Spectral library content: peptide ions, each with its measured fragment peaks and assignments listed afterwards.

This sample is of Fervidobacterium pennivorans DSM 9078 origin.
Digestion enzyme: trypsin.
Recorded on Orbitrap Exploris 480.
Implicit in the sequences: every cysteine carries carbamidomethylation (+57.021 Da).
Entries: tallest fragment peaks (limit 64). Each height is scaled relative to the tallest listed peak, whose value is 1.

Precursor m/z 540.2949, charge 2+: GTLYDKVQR
	120.081: 0.083
	129.102: 0.668
	130.086: 0.129
	131.081: 0.172 "a2"
	136.076: 0.466 "imm(Y)"
	141.065: 0.059 "b2-H2O"
	147.113: 0.188
	155.081: 0.038
	157.134: 0.075
	158.092: 0.045 "y1-NH3"
	159.076: 0.197 "b2"
	173.128: 0.118
	175.119: 0.346 "y1"
	183.113: 0.037
	185.129: 0.054
	185.165: 0.090
	187.071: 0.074
	187.144: 0.108 "internal TL-CO"
	201.123: 0.137
	213.159: 0.040
	215.139: 0.056 "internal TL"
	226.155: 0.073
	226.561: 0.072
	227.102: 0.050
	228.135: 0.051 "internal VQ"
	240.133: 0.064
	244.129: 0.038 "internal DK"
	249.160: 0.120
	254.150: 0.474 "b3-H2O"
	265.673: 0.056 "y4++"
	272.160: 0.105 "b3"
	275.207: 0.056
	286.142: 0.060
	292.165: 0.051
	296.196: 0.061
	303.178: 0.103 "y2"
	312.166: 0.202
	323.188: 0.064 "y5++"
	329.192: 0.080
	355.198: 0.068
	392.182: 0.036 "internal LYD"
	402.246: 0.201 "y3"
	404.719: 0.290 "y6++"
	461.262: 0.252 "y7++"
	482.752: 0.039
	501.305: 0.115
	511.785: 0.056 "y8++"
	512.281: 0.059 "y8++ isotope"
	522.779: 0.036
	530.342: 0.460 "y4"
	530.795: 0.047
	531.285: 0.074 "parent-H2O++"
	606.320: 0.065
	628.340: 0.059 "y5-NH3"
	645.367: 0.744 "y5"
	693.352: 0.195
	764.390: 0.256
	791.408: 0.068 "y6-NH3"
	792.447: 0.062
	808.430: 1.000 "y6"
	867.423: 0.098
	877.471: 0.095
	921.514: 0.311 "y7"
	964.506: 0.123
How sure: 99%